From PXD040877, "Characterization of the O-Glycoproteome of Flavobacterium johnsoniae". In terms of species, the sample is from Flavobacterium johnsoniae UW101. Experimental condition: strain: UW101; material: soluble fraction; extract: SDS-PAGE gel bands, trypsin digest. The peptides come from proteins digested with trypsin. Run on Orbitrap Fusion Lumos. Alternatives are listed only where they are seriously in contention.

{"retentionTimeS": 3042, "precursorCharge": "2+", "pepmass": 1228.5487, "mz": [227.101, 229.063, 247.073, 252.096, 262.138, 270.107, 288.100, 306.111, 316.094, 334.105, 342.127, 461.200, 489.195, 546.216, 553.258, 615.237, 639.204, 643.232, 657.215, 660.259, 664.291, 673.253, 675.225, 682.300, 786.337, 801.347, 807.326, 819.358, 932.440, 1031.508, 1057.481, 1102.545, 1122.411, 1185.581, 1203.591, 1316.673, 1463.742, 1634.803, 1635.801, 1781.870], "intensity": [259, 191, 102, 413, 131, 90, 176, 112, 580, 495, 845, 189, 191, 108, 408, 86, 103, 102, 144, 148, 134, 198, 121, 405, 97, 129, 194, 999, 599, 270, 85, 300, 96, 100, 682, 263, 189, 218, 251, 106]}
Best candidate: [Acetyl]-M[Oxidation]GSPEDFGNFITAVIHEGSFDK 85%
Mods: acetylation on the N-terminus and oxidation on M1 | Molecular formula: C109H158N26O37S | Calculated mass: 2455.1002 Da | Precursor error: -7.1 ppm | Matched intensity: 84% | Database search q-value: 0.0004 | From protein: L-glutamate gamma-semialdehyde dehydrogenase (Fjoh_1753, A5FJ30)
Peak labels: y2 262.14, y5 553.26, y6 682.30, y7 819.36, y8 932.44, y9 1031.51, y10 1102.55, y11 1203.59, y12 1316.67, y13 1463.74, y15 1634.80, y16 1781.87, b2 247.07, b3 334.11, b6 675.23, y6-18 664.29, y7-18 801.35, y11-18 1185.58, b2-18 229.06, b3-64 270.11, b3-18 316.09, b6-18 657.22, b10-18 1122.41, a3 306.11, int(PE) 227.10, int(PED) 342.13, int(PEDF) 489.20, int(PEDFG) 546.22, int(PEDFGN) 660.26, y15 13C 1635.80